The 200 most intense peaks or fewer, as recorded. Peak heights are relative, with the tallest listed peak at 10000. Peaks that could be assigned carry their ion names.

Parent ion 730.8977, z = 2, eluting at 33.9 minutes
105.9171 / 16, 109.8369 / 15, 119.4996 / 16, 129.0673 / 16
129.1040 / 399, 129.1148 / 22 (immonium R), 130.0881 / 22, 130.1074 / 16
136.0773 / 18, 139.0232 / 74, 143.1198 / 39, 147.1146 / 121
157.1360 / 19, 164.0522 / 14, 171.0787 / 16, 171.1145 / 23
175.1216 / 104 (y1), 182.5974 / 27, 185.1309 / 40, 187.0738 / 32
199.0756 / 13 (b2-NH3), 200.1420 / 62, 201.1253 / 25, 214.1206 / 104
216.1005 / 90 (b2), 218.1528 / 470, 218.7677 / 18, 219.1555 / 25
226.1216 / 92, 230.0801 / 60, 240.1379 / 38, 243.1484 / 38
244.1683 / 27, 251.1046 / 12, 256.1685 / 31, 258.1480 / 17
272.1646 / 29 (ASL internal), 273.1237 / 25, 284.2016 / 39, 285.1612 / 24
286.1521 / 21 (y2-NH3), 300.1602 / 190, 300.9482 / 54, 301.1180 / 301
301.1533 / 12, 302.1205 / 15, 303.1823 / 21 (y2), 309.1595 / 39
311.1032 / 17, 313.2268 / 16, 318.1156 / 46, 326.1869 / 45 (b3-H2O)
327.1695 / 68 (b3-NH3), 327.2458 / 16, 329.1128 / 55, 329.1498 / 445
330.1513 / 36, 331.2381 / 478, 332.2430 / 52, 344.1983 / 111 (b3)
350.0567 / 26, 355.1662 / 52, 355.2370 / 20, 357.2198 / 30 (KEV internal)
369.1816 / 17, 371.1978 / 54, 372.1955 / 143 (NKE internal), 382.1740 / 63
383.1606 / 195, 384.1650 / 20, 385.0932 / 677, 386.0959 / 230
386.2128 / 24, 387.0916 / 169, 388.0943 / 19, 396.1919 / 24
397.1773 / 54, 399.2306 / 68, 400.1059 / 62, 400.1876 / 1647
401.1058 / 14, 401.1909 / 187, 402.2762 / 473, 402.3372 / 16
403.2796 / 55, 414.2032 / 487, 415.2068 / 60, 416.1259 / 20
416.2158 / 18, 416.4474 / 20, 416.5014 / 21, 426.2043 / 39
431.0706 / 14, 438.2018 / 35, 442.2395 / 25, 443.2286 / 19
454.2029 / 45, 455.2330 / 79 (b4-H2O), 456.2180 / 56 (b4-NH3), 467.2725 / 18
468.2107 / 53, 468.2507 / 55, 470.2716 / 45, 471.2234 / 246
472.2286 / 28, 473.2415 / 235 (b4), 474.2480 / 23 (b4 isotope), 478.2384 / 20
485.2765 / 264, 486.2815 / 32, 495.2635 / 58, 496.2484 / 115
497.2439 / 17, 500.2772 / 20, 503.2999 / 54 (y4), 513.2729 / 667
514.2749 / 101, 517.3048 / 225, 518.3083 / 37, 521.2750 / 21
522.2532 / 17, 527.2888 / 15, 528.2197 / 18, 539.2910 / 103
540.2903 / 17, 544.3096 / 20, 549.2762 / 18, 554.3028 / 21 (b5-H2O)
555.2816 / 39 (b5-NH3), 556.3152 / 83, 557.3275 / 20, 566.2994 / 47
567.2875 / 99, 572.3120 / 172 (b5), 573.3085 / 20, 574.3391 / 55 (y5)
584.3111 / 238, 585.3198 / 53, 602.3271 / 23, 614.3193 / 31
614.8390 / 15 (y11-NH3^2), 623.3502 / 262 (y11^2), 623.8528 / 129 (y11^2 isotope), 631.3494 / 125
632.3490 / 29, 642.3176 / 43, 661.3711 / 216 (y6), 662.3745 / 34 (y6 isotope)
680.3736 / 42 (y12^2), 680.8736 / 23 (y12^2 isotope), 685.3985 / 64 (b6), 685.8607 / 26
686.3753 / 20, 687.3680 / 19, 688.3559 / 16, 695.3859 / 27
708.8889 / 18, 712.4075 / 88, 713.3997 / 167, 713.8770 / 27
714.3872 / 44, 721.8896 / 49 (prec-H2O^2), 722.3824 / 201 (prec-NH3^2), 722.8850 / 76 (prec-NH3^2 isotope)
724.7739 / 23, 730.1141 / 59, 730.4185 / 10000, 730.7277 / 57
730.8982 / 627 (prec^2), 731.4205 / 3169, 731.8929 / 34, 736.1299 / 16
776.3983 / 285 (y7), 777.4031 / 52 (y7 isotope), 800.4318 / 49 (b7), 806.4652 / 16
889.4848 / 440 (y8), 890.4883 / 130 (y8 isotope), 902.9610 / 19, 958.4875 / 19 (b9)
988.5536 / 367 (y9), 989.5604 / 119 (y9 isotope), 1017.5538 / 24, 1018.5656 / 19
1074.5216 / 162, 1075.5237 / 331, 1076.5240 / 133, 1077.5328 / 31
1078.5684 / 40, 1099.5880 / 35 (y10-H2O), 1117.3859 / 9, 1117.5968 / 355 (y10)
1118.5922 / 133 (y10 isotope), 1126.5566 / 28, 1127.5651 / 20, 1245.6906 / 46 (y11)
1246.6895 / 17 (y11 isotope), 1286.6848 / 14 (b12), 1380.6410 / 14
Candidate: TNKEVLDSASLQR
Estimated confidence: almost certain, 99%
Could also be: none close
Mods: none | Molecular formula: C60H105N19O23 | Theoretical neutral mass: 1459.7631 Da | Precursor mass error: +12.2 ppm | Matched intensity: 17% | Bond coverage: 11 of 12 | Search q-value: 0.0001 | From protein: Bifunctional protein PyrR (pyrR, A0A9Q3SWQ8) | Observed mass: 1459.781 Da

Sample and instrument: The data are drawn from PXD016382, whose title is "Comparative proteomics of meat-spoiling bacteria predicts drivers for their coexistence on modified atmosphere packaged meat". Experimental condition: material: bacterial cells; medium: meat simulation medium; time: exponential growth phase. The digestion used trypsin. Tandem mass spectra were obtained on Q Exactive HF-X by means of HCD fragmentation.